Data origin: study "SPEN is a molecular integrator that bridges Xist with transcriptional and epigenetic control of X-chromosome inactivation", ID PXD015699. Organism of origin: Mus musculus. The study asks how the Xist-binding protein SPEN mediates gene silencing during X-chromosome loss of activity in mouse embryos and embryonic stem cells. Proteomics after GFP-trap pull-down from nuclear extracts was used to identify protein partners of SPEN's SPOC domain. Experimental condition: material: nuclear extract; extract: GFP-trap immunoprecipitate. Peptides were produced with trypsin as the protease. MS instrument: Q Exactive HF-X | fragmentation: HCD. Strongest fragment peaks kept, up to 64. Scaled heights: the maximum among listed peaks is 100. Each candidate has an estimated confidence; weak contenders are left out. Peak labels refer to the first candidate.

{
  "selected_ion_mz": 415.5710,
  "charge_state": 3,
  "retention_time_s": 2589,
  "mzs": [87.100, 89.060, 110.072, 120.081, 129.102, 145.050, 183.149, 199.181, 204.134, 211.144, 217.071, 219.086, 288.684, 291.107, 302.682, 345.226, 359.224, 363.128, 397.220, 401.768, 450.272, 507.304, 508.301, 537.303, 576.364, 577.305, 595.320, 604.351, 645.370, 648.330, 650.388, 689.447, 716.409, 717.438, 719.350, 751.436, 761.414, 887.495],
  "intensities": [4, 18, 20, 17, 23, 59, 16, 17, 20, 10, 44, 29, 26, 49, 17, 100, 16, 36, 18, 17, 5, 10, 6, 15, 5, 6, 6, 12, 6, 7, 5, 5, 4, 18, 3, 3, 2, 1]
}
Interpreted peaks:
120.081,immonium F
129.102,y1-H2O
204.134,y2
397.220,b5
450.272,y4
537.303,y5
577.305,b7-H2O
595.320,b7
650.388,y6
751.436,y7
887.495,y9-H2O
Possible sequences:
* KGGPGPTLSFVGK	90%
Modifications: none
Theoretical neutral mass: 1243.6925 Da
Bonds covered: 6 of 12
Protein match: Telomerase RNA component interacting RNase (Trir, Q9D735)
Position in protein: 103-115
Protein's organism: Mus musculus
Measured neutral mass: 1243.691 Da
Stretches of unproven order: K1-G5, F10-V11, G12-K13